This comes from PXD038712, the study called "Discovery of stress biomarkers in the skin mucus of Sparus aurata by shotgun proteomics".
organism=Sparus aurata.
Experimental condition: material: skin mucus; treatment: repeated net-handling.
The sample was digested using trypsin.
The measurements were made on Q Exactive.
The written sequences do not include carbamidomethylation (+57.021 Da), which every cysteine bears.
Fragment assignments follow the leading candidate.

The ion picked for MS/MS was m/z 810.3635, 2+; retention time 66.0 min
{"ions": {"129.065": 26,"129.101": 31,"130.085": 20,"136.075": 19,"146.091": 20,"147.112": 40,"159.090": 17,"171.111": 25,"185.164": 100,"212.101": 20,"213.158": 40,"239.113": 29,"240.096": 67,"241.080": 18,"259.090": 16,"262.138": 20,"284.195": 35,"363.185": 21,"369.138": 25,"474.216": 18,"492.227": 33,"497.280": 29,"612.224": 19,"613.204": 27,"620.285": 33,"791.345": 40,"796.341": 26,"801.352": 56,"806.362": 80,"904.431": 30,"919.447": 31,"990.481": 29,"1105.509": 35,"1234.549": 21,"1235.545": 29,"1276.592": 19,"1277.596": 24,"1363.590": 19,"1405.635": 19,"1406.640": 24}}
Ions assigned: {"129.101": "y1-H2O", "130.085": "y1-NH3", "147.112": "y1", "159.090": "imm(W)", "239.113": "b2-H2O", "240.096": "b2-NH3", "241.080": "internal-EE-H2O", "259.090": "internal-EE", "262.138": "y2", "363.185": "y3", "369.138": "b3-NH3", "474.216": "y4-H2O", "492.227": "y4", "612.224": "b5-H2O", "613.204": "b5-NH3", "620.285": "y5", "796.341": "b7-H2O", "801.352": "precursor-H2O^2", "806.362": "y6", "919.447": "y7", "990.481": "y8", "1105.509": "y9", "1234.549": "y10", "1235.545": "y10 M+1", "1363.590": "y11"}
Ranking:
1. QQEEDALWQETDK (secure)
PTMs: none
Error: +0.8 ppm
Intensity explained: 62%
Bonds covered: 11 of 12
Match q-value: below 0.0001
Organism: Sparus aurata